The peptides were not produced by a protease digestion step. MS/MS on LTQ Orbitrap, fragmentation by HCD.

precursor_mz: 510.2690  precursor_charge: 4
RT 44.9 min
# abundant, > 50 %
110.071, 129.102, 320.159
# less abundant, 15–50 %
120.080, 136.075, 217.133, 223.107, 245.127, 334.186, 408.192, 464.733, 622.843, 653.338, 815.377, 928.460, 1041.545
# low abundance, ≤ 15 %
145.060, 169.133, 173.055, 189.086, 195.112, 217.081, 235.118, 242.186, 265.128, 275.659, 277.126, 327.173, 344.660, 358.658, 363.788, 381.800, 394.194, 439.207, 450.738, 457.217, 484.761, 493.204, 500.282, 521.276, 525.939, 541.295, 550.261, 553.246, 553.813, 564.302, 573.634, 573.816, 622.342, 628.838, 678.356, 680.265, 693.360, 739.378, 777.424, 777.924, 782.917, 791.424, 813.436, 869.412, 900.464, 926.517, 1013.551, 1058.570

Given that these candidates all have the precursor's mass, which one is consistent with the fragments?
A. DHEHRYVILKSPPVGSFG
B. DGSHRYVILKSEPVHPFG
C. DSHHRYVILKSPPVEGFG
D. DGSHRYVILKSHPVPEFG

Result: B, DGSHRYVILKSEPVHPFG.

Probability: 0.99
Assignments: 223.107 = y2, 320.159 = y3, 457.217 = y4, 653.338 = y6, 327.173 = y6^2, 869.412 = y8, 173.055 = b2, 553.246 = b5, 277.126 = b5^2, 358.658 = b6^2, 815.377 = b7, 408.192 = b7^2, 928.460 = b8, 464.733 = b8^2, 1041.545 = b9, 521.276 = b9^2, 628.838 = b11^2, 693.360 = b12^2, 791.424 = b14^2, 573.634 = b15^3, 439.207 = y4-H2O, 145.060 = a2, 900.464 = a8, 1013.551 = a9, 189.086 = internal SE-CO, 217.081 = internal SE, 217.133 = internal PF-CO, 235.118 = internal HP, 242.186 = internal LK, 245.127 = internal PF, 334.186 = internal PVH, 110.071 = H immonium, 120.080 = F immonium, 136.075 = Y immonium